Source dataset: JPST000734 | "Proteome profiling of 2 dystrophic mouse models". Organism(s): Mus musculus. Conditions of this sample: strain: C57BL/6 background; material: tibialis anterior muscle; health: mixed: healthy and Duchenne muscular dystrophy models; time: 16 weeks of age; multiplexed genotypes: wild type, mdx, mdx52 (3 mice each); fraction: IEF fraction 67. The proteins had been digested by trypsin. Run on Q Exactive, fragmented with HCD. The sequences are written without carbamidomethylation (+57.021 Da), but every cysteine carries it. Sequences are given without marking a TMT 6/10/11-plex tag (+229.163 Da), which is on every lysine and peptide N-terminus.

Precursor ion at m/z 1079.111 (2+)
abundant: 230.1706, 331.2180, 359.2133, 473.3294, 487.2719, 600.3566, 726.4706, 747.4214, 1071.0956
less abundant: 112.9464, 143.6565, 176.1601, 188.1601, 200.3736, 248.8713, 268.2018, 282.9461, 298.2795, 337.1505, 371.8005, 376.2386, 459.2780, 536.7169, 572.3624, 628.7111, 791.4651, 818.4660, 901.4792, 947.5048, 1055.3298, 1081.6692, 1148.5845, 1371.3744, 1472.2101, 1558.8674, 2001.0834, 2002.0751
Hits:
* EQLFAEEAGARPGVPK (confident)
Theoretical neutral mass: 2156.1995 Da
Explained intensity: 71%
Backbone bonds with an ion: 9 of 15
From protein: von Willebrand factor A domain-containing protein 1 (Vwa1, Q8R2Z5)
Protein's organism: Mus musculus
Neutral mass: 2156.207 Da
Order taken from the database: A8-R11, P12-V14, P15-K16
What each peak is: 230.1706 intact tag | 331.2180 a1 | 359.2133 b1 | 459.2780 a2 | 473.3294 y2 | 487.2719 b2 | 572.3624 a3 | 600.3566 b3 | 726.4706 y5 | 747.4214 b4 | 818.4660 b5 | 947.5048 b6 | 1081.6692 y9